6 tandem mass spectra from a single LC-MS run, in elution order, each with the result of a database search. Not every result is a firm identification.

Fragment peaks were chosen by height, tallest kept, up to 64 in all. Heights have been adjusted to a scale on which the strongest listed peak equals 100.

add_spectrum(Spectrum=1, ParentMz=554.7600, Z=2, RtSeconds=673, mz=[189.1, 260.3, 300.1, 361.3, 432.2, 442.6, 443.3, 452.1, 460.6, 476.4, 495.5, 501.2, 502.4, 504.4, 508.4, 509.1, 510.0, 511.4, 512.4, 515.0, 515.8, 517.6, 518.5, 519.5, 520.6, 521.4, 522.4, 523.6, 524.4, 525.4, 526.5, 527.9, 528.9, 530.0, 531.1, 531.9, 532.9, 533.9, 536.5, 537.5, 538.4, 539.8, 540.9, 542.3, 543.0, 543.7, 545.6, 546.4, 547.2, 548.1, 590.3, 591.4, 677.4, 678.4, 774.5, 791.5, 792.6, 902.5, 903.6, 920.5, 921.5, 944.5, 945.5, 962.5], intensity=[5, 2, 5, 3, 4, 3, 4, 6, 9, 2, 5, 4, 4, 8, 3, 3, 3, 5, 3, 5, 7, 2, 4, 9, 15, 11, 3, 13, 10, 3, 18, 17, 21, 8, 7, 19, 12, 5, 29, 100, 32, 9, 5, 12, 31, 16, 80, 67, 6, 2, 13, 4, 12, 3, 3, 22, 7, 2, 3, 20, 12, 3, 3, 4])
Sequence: TSENSNN[Deamidated]TIK
Estimated confidence: fairly confident, 85%
Other contenders: TSENSN[Deamidated]NTIK, doubtful, 10%
These differ only in where the modification sits.
Matched intensity: 28% | Residues the ladder does not order: none
What each peak is for the first candidate:
* 189.1 = b2
* 260.3 = y2
* 300.1 = b3-18
* 361.3 = y3
* 432.2 = b4
* 476.4 = y4
* 501.2 = b5-18
* 504.4 = y9^2
* 545.6 = parent-18^2
* 590.3 = y5
* 591.4 = y5 13C
* 677.4 = y6
* 678.4 = y6 13C
* 774.5 = y7-17
* 791.5 = y7
* 792.6 = y7 13C
* 902.5 = y8-18
* 920.5 = y8
* 921.5 = y8 13C
* 944.5 = b9-18
* 962.5 = b9

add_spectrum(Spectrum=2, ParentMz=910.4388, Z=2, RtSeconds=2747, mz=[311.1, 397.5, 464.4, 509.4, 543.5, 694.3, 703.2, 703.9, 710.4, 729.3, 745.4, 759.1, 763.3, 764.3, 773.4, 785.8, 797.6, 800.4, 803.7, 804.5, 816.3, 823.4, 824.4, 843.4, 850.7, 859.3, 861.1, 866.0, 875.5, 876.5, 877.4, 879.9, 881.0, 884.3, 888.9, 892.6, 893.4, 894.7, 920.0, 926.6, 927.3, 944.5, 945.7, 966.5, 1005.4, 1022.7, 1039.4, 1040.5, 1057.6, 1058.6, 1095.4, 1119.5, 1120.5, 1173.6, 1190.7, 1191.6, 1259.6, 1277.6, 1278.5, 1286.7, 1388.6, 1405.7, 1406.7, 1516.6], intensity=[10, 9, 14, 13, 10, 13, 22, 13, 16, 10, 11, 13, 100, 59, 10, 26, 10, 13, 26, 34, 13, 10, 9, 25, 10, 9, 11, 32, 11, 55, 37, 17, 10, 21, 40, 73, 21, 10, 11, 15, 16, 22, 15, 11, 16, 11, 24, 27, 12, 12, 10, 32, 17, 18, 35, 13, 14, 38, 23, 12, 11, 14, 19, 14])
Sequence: TLSLQSANEINN[Deamidated]TEER
Estimated confidence: tentative, 60%
Other contenders: TLSLQSANEIN[Deamidated]NTEER, doubtful, 35%
These differ only in where the modification sits.
What each peak is for the first candidate:
* 543.5 = b5
* 763.3 = y6
* 764.3 = y6 13C
* 803.7 = y14^2
* 876.5 = y7
* 877.4 = y7 13C
* 944.5 = b9
* 1005.4 = y8
* 1040.5 = b10-17
* 1057.6 = b10
* 1119.5 = y9
* 1120.5 = y9 13C
* 1190.7 = y10
* 1191.6 = y10 13C
* 1277.6 = y11
* 1278.5 = y11 13C
* 1286.7 = b12
* 1388.6 = y12-17
* 1405.7 = y12
* 1516.6 = b14

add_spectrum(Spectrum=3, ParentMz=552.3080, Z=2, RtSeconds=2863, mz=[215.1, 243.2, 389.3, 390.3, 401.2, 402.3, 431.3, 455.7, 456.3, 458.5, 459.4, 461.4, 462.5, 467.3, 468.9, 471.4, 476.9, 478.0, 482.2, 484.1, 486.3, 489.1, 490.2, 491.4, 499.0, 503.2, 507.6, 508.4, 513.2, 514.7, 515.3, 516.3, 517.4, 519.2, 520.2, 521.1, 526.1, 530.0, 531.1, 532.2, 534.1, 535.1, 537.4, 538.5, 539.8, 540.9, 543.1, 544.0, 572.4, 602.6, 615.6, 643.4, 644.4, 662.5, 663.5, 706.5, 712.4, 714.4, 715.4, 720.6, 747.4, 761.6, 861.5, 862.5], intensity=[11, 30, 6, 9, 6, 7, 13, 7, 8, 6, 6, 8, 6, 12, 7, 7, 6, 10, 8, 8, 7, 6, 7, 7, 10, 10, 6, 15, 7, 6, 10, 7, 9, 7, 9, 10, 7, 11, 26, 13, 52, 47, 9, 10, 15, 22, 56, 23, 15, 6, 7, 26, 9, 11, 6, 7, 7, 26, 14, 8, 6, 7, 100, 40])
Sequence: IQ[Deamidated]FAATNPIK
Estimated confidence: confident, 98%
Other contenders: none
Matched intensity: 42% | Residues the ladder does not order: I1-Q2, P8-K10
What each peak is:
* 215.1 = a2
* 243.2 = b2
* 390.3 = b3
* 431.3 = y8^2
* 461.4 = b4
* 471.4 = y4
* 515.3 = b5-17
* 543.1 = parent-18^2
* 572.4 = y5
* 643.4 = y6
* 644.4 = y6 13C
* 714.4 = y7
* 715.4 = y7 13C
* 747.4 = b7
* 861.5 = y8
* 862.5 = y8 13C

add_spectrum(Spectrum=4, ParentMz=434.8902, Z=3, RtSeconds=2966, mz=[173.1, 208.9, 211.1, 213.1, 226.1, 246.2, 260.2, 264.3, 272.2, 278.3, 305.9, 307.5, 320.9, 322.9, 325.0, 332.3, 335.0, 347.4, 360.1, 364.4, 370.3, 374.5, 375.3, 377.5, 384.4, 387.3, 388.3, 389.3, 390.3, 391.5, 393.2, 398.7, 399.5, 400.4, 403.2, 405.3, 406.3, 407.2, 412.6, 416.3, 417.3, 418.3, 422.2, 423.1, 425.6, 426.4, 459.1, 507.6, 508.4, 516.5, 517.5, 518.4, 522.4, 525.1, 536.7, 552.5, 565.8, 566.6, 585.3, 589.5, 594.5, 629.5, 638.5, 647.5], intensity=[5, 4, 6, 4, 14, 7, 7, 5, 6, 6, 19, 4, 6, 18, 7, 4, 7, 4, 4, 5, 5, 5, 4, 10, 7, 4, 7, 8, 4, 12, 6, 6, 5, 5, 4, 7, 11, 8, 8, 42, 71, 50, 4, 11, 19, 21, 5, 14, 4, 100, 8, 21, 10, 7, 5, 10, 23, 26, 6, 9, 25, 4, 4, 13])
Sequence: N[Deamidated]GVDRIEEEIK
Estimated confidence: confident, 98%
Other contenders: none
Matched intensity: 27% | Residues the ladder does not order: D4-I6, I10-K11
What each peak is:
* 173.1 = b2
* 260.2 = y2
* 389.3 = y3
* 516.5 = y8^2
* 518.4 = y4
* 522.4 = b9^2
* 565.8 = y9^2
* 594.5 = y10^2
* 647.5 = y5

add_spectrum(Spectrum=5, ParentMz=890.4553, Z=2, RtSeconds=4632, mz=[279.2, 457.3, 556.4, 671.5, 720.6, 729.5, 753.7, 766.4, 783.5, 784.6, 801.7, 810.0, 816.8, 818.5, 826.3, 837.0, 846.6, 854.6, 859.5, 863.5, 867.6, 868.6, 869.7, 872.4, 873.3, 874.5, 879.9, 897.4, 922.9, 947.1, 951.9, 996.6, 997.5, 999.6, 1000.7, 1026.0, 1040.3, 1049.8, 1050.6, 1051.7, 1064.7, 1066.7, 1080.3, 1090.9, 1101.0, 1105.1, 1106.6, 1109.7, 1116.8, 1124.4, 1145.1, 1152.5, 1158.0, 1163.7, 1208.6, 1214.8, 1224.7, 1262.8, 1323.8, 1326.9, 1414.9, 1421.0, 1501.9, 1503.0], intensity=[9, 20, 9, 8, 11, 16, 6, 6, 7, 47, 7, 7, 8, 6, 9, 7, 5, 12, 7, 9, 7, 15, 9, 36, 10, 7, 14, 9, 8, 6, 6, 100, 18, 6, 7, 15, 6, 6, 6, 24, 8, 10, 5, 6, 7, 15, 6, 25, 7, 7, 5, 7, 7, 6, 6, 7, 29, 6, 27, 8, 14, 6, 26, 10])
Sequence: DVEIVDLPGIYSLSPY
Estimated confidence: confident, 99%
Other contenders: none
Matched intensity: 51% | Residues the ladder does not order: D1-I4, P8-I10, S12-L13, P15-Y16
What each peak is:
* 279.2 = y2
* 457.3 = b4
* 556.4 = b5
* 671.5 = b6
* 729.5 = y6
* 766.4 = b7-18
* 784.6 = b7
* 863.5 = b8-18
* 996.6 = y9
* 997.5 = y9 13C
* 1051.7 = b10
* 1109.7 = y10
* 1214.8 = b11
* 1224.7 = y11
* 1323.8 = y12
* 1414.9 = b13
* 1501.9 = b14
* 1503.0 = b14 13C

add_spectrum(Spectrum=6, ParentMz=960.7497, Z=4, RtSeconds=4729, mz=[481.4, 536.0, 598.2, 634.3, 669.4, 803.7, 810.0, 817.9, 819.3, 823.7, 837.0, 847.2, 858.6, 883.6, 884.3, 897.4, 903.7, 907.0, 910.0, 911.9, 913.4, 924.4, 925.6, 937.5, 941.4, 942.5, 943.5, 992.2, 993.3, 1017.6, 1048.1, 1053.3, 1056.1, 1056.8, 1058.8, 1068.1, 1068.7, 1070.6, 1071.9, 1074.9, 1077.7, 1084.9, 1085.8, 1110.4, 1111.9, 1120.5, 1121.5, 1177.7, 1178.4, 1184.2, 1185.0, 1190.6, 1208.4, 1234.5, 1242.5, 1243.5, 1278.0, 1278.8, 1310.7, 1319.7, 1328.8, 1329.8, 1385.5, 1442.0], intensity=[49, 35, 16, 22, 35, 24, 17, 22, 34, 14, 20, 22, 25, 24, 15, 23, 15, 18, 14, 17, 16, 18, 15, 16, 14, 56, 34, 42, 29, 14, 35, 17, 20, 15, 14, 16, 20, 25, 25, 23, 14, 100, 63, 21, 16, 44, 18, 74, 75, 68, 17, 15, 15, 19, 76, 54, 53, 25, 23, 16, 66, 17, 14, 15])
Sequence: M[Oxidation]AAPSGVEVVILTAEDAGQAFQNNTLGDKN[Deamidated]IFILFK with an M+1 precursor
Estimated confidence: doubtful, 35%
Other contenders: M[Oxidation]AAPSGVEVVILTAEDAGQAFQNN[Deamidated]TLGDKNIFILFK with an M+1 precursor, doubtful, 25%; M[Oxidation]AAPSGVEVVILTAEDAGQAFQN[Deamidated]NTLGDKNIFILFK with an M+1 precursor, doubtful, 25%
What each peak is for the first candidate:
* 883.6 = y15^2
* 1056.8 = y18^2
* 1070.6 = b11
* 1084.9 = y19^2
* 1120.5 = y20^2
* 1178.4 = y21^2
* 1184.2 = y33^3
* 1242.5 = y22^2
* 1278.0 = y23^2
* 1328.8 = y24^2
* 1385.5 = y25^2
* 1442.0 = y26^2

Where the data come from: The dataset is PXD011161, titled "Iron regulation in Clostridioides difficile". Taxonomy: Clostridioides difficile 050-P50-2011. The study examines how Clostridioides difficile adapts to iron limitation and what role the ferric uptake regulator Fur plays, using transcriptomics, proteomics and metabolomics. Wild type and a fur mutant were grown in minimal medium with low (0.2 µM) or high (15 µM) iron and harvested in exponential phase. Recorded for this sample: material: cells (cytoplasmic proteome); genotype: wild type; treatment: low iron; dose: 0.2 µM iron; time: exponential growth phase; medium: Clostridium difficile minimal medium (CDMM). Digest: trypsin. Spectra were recorded on LTQ Orbitrap Elite using CID fragmentation. Fragment tolerance: 0.5 m/z.